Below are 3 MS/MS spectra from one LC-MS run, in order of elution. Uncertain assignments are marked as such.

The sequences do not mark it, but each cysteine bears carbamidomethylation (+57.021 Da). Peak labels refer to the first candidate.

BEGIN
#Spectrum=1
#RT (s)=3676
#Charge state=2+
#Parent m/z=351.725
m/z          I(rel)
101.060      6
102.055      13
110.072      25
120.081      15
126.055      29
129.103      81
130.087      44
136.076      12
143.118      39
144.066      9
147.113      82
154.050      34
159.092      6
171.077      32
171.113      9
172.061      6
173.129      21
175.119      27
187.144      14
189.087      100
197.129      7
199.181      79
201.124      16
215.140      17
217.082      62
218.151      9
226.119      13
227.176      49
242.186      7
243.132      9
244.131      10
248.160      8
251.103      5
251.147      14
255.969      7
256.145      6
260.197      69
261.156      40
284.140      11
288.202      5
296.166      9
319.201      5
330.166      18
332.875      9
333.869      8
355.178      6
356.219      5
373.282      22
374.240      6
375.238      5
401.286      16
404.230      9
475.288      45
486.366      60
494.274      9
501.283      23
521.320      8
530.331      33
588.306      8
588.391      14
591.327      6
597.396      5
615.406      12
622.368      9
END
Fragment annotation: none
Assignment: unidentified

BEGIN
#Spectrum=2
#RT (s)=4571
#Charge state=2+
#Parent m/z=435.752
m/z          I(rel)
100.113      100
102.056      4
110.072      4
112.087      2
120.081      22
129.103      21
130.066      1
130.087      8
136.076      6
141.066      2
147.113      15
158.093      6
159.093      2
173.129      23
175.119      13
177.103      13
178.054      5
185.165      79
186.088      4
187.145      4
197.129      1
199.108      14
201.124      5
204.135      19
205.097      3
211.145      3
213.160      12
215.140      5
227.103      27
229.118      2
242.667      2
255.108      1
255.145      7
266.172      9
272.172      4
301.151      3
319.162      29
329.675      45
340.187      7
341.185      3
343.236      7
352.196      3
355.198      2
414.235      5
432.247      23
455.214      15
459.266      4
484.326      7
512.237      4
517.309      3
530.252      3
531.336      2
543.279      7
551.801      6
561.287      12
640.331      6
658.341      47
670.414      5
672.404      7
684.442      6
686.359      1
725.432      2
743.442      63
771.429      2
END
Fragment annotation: 147.113 (y1 +K), 561.287 (y5), 658.341 (y6 +P), 329.675 (y6++), 771.429 (y7 +L), 213.160 (b2 +VL), 129.103 (y1-H2O), 130.087 (y1-NH3), 543.279 (y5-H2O), 640.331 (y6-H2O), 185.165 (a2), 512.237 (PPSTE internal), 102.056 (immonium E)
Assignment: VLPPSTEK
Estimated confidence: about even, 40%
Other possibilities: VITPDTPK (less likely, 15%); VIPTDTPK (less likely, 15%)

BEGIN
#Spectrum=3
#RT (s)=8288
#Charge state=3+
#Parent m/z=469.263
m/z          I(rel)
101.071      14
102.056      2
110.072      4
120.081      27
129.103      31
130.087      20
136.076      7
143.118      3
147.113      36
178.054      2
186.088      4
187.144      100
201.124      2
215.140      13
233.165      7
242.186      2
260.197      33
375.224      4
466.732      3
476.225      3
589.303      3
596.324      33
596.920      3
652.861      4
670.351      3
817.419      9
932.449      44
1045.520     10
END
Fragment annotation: 147.113 (y1 +K), 260.197 (y2 +L), 375.224 (y3 +D), 596.324 (y10++), 652.861 (y11++ +L), 215.140 (b2 +TL), 129.103 (y1-H2O), 130.087 (y1-NH3), 242.186 (y2-H2O), 187.144 (a2), 476.225 (FGRD internal), 120.081 (immonium F)
Assignment: TLFGRDLLDDLK
Estimated confidence: highly likely, 90%
Other possibilities: none close

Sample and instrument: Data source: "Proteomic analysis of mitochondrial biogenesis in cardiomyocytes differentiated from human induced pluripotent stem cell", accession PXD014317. The study's record names Homo sapiens and Mus musculus. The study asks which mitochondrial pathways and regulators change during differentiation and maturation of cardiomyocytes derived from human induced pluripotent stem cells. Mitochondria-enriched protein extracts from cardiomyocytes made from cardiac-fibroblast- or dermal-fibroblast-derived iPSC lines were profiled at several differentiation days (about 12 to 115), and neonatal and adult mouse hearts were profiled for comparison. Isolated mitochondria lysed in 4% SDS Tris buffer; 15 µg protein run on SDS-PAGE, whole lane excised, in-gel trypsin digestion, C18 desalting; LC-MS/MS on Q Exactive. Conditions of this sample: material: iPSC-derived cardiomyocytes; time: day 39 of differentiation; extract: mitochondria-enriched protein extract. Proteins were subjected to digestion with trypsin. Acquired on Q Exactive.